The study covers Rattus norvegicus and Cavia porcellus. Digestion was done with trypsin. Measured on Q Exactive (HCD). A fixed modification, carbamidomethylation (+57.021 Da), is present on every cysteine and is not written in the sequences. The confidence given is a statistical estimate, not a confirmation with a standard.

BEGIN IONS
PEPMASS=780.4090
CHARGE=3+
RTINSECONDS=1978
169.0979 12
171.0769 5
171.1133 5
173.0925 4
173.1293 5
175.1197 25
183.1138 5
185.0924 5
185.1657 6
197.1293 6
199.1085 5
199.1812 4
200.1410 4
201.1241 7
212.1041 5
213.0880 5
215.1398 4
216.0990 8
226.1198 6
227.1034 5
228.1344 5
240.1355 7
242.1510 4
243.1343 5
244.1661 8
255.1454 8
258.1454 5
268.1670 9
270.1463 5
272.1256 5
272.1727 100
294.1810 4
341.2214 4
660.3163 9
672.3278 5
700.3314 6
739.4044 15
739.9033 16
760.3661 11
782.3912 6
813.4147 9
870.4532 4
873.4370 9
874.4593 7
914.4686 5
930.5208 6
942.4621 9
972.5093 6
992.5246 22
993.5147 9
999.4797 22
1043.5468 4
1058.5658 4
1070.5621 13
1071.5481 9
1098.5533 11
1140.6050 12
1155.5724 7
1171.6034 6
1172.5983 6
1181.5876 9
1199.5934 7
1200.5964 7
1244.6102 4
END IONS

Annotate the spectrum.
175.1197 [y1]; 272.1727 [y2]; 760.3661 [y7]; 873.4370 [y8]; 972.5093 [y9]; 1043.5468 [y10]; 1140.6050 [y11]; 700.3314 [b6]; 813.4147 [b7]; 942.4621 [b8]; 999.4797 [b9]; 1098.5533 [b10]; 1199.5934 [b11]; 255.1454 [y2-NH3]; 1181.5876 [b11-H2O]; 173.0925 [a2]; 1171.6034 [a11]; 169.0979 [PA internal]; 171.1133 [AV internal]; 173.1293 [VT-CO internal]; 183.1138 [VT-H2O internal]; 185.0924 [DP-CO internal]; 197.1293 [LT-H2O internal]; 199.1085 [TP internal]; 201.1241 [VT internal]; 213.0880 [DP internal]; 215.1398 [LT internal]; 216.0990 [QS internal]; 240.1355 [GVT-H2O internal]; 243.1343 [LE internal]; 258.1454 [GVT internal]; 268.1670 [PAV internal]; 270.1463 [TPA internal]; 1172.5983 [a11 13C]; 1200.5964 [b11 13C]

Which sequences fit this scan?
AEDREVLEGVTPAVLTQSGDPR
Reliability: 99%

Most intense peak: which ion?
The peak at m/z 272.1727 is the ion y2, which here means the last 2 residues (PR), charge 1+.